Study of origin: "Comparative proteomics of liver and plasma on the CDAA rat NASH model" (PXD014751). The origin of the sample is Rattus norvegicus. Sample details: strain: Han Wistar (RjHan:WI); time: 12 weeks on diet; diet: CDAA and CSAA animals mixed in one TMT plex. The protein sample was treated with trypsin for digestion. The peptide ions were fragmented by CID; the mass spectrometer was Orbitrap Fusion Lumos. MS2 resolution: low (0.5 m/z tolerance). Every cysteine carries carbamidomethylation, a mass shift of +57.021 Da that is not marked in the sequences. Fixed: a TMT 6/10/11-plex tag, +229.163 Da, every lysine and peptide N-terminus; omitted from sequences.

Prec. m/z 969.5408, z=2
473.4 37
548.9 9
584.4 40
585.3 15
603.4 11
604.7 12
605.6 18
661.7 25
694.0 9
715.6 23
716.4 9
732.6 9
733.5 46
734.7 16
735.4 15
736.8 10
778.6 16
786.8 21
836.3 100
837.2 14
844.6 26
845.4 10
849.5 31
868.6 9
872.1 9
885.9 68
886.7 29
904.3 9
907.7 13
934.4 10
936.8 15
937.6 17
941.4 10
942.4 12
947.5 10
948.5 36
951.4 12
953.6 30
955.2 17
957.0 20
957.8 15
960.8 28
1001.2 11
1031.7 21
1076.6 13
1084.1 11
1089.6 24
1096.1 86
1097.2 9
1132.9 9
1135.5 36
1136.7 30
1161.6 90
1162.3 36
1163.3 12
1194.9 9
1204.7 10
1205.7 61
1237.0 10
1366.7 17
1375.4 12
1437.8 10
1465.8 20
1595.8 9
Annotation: {"y2+": 473.4, "b3+": 603.4, "y4-H2O+": 715.6, "y4-H2O+ isotope": 716.4, "y4+": 733.5, "b5+": 849.5, "precursor-H2O++": 960.8, "b7+": 1076.6, "y7+": 1089.6, "y8+": 1204.7, "b8+": 1205.7, "a10+": 1437.8, "b10+": 1465.8, "y11+": 1595.8}
Sequence: IFLMDLNEPYPK, probability 0.99
Modified residues: only the fixed ones
Calculated mass: 1937.0738 Da
Error: -3.5 ppm
Intensity explained: 23%
Cleavages seen: 7 of 11
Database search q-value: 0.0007
Source protein: Serum paraoxonase/lactonase 3 (Pon3, Q68FP2)
Observed mass: 1937.067 Da
Residues whose order the peaks leave open: F2-L3, L6-N7, P9-Y10, P11-K12